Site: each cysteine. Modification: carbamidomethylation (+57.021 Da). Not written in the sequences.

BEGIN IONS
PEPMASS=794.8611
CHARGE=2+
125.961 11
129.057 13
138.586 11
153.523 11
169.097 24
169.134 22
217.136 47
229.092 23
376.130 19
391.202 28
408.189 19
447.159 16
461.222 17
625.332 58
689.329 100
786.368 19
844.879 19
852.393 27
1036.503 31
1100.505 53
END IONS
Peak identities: b3 (229.092); b4 (376.130); y3 (391.202); y6-CH4SO (625.332); y6 (689.329); y7 (852.393); y9-CH4SO (1036.503); y9 (1100.505)
Best candidate: GGNM[+15.9949]LFTYPNSPM[+15.9949]K (high)
Modified residues: oxidation on M4 and oxidation on M13; Formula: C69H105N17O22S2; Theoretical neutral mass: 1587.7062 Da; Matched intensity: 60%; Species: Trichoplusia ni; Observed mass: 1587.708 Da; Residues whose order the peaks leave open: G1-N3, F6-T7, P9-S11, P12-K14

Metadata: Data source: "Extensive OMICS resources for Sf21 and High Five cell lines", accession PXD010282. Organisms in this study: Spodoptera frugiperda and Trichoplusia ni. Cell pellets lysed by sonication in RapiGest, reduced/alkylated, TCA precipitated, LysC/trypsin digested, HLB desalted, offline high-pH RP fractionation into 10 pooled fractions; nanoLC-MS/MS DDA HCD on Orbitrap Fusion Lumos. Experimental condition: strain: High Five; material: cells; extract: tryptic peptides, high pH reversed-phase prefractionated; method: MaxQuant Andromeda peak list, HCD FTMS. Proteins were proteolysed with trypsin. The peak lists were processed by MaxQuant, which moves fragments of known charge to their 1+ m/z.